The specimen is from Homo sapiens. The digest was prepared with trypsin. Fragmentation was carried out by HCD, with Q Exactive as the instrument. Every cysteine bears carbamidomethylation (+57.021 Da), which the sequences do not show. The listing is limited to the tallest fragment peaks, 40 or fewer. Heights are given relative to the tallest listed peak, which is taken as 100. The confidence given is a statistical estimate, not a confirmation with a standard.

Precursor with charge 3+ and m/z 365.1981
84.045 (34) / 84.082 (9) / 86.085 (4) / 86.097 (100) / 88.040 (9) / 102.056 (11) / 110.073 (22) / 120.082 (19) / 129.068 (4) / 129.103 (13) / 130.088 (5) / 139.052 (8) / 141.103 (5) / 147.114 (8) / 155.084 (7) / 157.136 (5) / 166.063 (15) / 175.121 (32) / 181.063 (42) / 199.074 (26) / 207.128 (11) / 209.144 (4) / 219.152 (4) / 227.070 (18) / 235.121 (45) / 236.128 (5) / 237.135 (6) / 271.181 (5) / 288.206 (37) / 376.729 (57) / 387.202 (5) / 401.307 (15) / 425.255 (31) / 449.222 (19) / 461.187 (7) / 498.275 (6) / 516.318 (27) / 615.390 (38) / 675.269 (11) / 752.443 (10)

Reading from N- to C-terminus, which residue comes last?
R, that is, arginine.

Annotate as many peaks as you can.
175.121 (y1), 288.206 (y2), 516.318 (y4), 615.390 (y5), 752.443 (y6), 376.729 (y6 2+), 425.255 (y7 2+), 271.181 (y2-NH3), 227.070 (b2-H2O), 461.187 (b4-H2O), 102.056 (a1), 207.128 (internal-PH-CO), 209.144 (internal-HV-CO), 235.121 (internal-PH), 237.135 (internal-HV), 449.222 (internal-DPHV), 84.045 (imm E-H2O), 86.097 (imm L/I), 88.040 (imm D), 110.073 (imm H)

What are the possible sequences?
EDPHVDIIR (very strong, 99%)

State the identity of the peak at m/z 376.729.
The ion y6 2+ accounts for m/z 376.729: the last 6 residues (HVDIIR), charge 2+.